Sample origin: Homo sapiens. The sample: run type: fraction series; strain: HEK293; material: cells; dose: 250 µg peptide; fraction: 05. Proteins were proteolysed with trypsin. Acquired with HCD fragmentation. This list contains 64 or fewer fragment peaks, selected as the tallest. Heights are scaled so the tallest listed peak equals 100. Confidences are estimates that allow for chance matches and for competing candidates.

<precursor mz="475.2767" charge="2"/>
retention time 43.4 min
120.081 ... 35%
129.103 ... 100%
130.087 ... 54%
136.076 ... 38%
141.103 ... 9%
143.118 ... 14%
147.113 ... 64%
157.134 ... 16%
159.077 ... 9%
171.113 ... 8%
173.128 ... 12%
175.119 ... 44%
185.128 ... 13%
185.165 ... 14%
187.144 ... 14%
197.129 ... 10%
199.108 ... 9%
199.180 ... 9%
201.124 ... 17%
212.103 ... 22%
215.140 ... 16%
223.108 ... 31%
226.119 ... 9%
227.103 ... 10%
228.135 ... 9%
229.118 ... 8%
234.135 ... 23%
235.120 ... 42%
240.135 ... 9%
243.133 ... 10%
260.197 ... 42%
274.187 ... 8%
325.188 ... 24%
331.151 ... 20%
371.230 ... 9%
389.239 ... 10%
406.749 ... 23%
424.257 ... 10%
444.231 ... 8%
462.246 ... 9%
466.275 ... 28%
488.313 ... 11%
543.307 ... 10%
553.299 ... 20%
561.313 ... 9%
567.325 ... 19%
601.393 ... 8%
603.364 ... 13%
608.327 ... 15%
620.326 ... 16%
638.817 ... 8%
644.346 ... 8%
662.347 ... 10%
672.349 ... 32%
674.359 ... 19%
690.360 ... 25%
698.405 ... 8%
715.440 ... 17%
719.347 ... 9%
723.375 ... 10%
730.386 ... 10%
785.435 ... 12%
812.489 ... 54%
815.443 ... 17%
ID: HPNIVELK [high]
Calculated mass: 948.5393 Da
Intensity explained: 59%
Bonds covered: 7 of 7
Observed mass: 948.539 Da
Fragment ions: y1 +K 147.113, y2 +L 260.197, y3 +E 389.239, y4 +V 488.313, y5 +I 601.393, y6 +N 715.440, y7 +P 812.489, y7^2+ 406.749, b2 +HP 235.120, b4 +NI 462.246, b5 +V 561.313, b6 +E 690.360, y1-H2O 129.103, y1-NH3 130.087, y3-H2O 371.230, y6-NH3 698.405, b3-H2O 331.151, b4-H2O 444.231, b5-H2O 543.307, b6-H2O 672.349, b7-H2O 785.435, precursor-H2O^2+ 466.275, int VE-CO 201.124, int PN 212.103, int EL-CO 215.140, int NI 228.135, int VE 229.118, int EL 243.133, int PNI 325.188, int PNIV 424.257, int PNIVE 553.299